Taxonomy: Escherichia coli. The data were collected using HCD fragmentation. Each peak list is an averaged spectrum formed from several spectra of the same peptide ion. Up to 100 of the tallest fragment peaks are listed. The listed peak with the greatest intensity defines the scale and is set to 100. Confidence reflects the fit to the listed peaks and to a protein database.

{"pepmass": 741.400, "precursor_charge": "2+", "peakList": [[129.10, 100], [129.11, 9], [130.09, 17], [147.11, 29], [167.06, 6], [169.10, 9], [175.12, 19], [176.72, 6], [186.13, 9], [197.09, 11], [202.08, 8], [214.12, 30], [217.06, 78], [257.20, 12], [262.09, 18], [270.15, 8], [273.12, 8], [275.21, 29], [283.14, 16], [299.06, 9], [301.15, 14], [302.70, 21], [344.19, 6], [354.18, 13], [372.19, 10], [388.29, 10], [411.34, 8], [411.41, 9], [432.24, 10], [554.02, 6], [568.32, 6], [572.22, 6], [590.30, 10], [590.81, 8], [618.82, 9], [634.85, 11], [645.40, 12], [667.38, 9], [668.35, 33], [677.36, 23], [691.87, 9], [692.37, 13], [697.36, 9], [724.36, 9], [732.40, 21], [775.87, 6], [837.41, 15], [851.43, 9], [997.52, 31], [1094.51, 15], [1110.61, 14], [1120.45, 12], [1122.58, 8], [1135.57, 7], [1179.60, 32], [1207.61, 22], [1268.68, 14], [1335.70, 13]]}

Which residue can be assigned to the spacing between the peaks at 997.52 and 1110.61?
The gap equals 113.09 and corresponds to leucine or isoleucine (L/I), which has a residue mass of 113.08.

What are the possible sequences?
VNSALSKDEQIKK with a sodium ion in place of a proton (+21.982 Da) (unlocalised)
Chance of being right: 99%

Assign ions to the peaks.
y1 (147.11), y2 (275.21), y3 (388.29), y5 (645.40), y8 (997.52), y9 (1110.61), y11 (1268.68), y11^2+ (634.85), y12^2+ (691.87), b2 (214.12), b3 (301.15), b4 (372.19), b8 (837.41), b10 (1094.51), b11 (1207.61), b12 (1335.70), b12^2+ (668.35), y1-H2O (129.10), y1-NH3 (130.09), y2-H2O (257.20), b2-NH3 (197.09), b3-H2O (283.14), b4-H2O (354.18), a2 (186.13), a4 (344.19), a11 (1179.60), parent-H2O^2+ (732.40), internal-NS (202.08), internal-NSA (273.12), y12^2+ isotope (692.37)